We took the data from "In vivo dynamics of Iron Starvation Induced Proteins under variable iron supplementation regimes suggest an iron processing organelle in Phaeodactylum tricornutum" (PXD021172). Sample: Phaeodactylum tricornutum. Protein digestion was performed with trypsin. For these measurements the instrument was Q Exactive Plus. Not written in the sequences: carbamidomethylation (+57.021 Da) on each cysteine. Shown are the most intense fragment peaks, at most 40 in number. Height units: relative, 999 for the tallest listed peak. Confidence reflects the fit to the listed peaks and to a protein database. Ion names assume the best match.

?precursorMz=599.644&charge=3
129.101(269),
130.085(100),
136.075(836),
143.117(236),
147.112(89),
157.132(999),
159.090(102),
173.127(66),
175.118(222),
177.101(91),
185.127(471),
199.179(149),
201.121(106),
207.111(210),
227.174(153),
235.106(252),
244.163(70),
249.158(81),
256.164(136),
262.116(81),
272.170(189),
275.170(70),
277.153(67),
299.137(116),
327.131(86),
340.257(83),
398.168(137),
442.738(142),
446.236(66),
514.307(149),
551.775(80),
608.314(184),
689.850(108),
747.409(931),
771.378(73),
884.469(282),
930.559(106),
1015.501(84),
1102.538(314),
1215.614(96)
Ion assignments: y(1) +R = 175.118; y(6) = 747.409; y(7) +H = 884.469; y(7)^2 = 442.738; y(8) +M = 1015.501; y(9) +S = 1102.538; y(9)^2 = 551.775; y(10) +L = 1215.614; y(10)^2 = 608.314; y(11)^2 +Y = 689.850; y(12)^2 +Y = 771.378; b(2) +AI = 185.127; b(3) +A = 256.164; a(2) = 157.132; int. LS-CO = 173.127; int. LS = 201.121; int. AY-CO = 207.111; int. AY = 235.106; int. YL-CO = 249.158; int. YL = 277.153; int. YY-CO = 299.137; int. YY = 327.131; int. AYY = 398.168; imm. Y = 136.075
Hits:
- AIAYYLSMHPNLFTR - 0.99
Modified residues: none
Cleavages seen: 9 of 14
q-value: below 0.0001
Measured neutral mass: 1795.910 Da
Stretches of unproven order: A1-I2, P10-T14